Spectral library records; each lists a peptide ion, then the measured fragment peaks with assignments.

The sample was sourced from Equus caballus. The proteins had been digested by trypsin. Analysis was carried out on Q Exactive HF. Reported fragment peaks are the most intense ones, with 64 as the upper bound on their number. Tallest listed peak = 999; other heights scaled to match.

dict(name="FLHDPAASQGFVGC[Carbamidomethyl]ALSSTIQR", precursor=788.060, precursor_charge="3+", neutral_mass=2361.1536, peaks={
    859.445: 999,
    272.070: 966,
    401.113: 881,
    1092.554: (815, "y10"),
    197.451: 509,
    691.372: (487, "y6"),
    175.120: (471, "y1"),
    136.076: 460,
    514.196: 376,
    303.752: 371,
    804.457: (363, "y7"),
    973.486: 339,
    659.349: 223,
    197.129: 184,
    173.129: 184,
    250.118: 183,
    762.394: (157, "y14^2"),
    1024.486: (156, "b10"),
    416.262: (148, "y3"),
    197.471: 147,
    197.479: 145,
    216.098: 132,
    604.343: (131, "y5"),
    875.490: (130, "y8"),
    1087.529: 128,
    303.769: 125,
    547.303: 125,
    486.202: 125,
    1914.008: 122,
    187.107: 120,
    627.282: 117,
    244.075: 116,
    2333.621: 116,
    259.094: 114,
    739.661: 114,
    242.151: 114,
    204.080: 111,
    384.089: 111,
    215.139: 110,
    397.245: 109,
    1120.655: 107,
    534.328: 105,
    1087.331: 105,
    752.373: (105, "b7"),
    261.160: (101, "b2"),
    147.073: 99,
    1519.044: 98,
    267.831: 96,
    244.906: 94,
    143.082: 92,
    197.439: 90,
    195.077: 86
})
Match confidence: 0.99

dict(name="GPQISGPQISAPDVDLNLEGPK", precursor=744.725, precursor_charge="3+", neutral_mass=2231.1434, peaks={
    213.087: (999, "internal PD"),
    1196.619: (788, "y11"),
    226.119: (731, "internal PQ"),
    301.188: (621, "y3"),
    885.468: (528, "y8"),
    770.438: (452, "y7"),
    283.141: (447, "b3"),
    303.767: 424,
    483.258: (391, "b5"),
    657.355: (387, "y6"),
    1099.561: (354, "y10"),
    396.225: (342, "b4"),
    185.092: (322, "internal PD-28"),
    765.388: (309, "b8"),
    368.230: (300, "a4"),
    984.534: (295, "y9"),
    326.171: 285,
    201.124: (277, "internal IS"),
    427.184: (276, "internal PDVD"),
    543.314: (269, "y5"),
    136.076: 264,
    202.083: 238,
    540.276: (219, "b6"),
    654.308: (217, "internal PDVDLN"),
    352.163: 211,
    430.230: (211, "y4"),
    370.172: (202, "internal SGPQ"),
    185.165: 199,
    1354.689: (182, "y13"),
    303.746: 175,
    244.166: (126, "y2"),
    672.320: 121,
    609.309: 120,
    343.161: (119, "internal DLN"),
    312.156: (117, "internal PDV"),
    147.113: (116, "y1"),
    159.077: (113, "internal SA"),
    183.113: (110, "internal IS-18"),
    155.082: (109, "b2"),
    465.246: (107, "b5-18"),
    177.087: 107,
    997.483: 106,
    233.165: 106,
    524.246: 104,
    229.119: (103, "internal DL"),
    1030.521: 99,
    412.220: (99, "y4-18"),
    228.135: (98, "internal LN"),
    178.055: 94,
    653.304: 89,
    637.280: 88,
    226.155: (82, "y2-18"),
    259.140: 82,
    2281.089: 79,
    406.173: 78,
    262.087: 76,
    187.108: 75,
    175.119: 72,
    1179.594: (72, "y11-17"),
    1032.552: 71,
    273.120: 70,
    748.362: (68, "b8-17"),
    466.228: (67, "b5-17"),
    339.203: (66, "internal PQI")
})
Match confidence: 0.99

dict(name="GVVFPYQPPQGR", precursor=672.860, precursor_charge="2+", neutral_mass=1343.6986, peaks={
    942.482: (999, "y8"),
    554.306: (776, "y5"),
    359.192: 628,
    136.076: (580, "immonium Y"),
    256.166: (394, "b3"),
    157.097: (262, "b2"),
    303.768: 228,
    303.747: 130,
    147.113: 127,
    537.280: (115, "y5-17"),
    175.119: (109, "y1"),
    341.182: 105,
    211.145: 104,
    1089.543: (103, "y9"),
    233.130: 101,
    389.183: (96, "internal PYQ"),
    256.093: 96,
    178.054: 94,
    228.098: 85,
    682.358: (82, "y6"),
    130.087: 82,
    171.076: 81,
    262.140: 78,
    237.124: 69,
    845.413: 69,
    959.629: 66,
    371.626: 63,
    238.082: 63,
    173.129: 61,
    406.291: 60,
    145.437: 59,
    283.618: 55
})
Match confidence: 0.99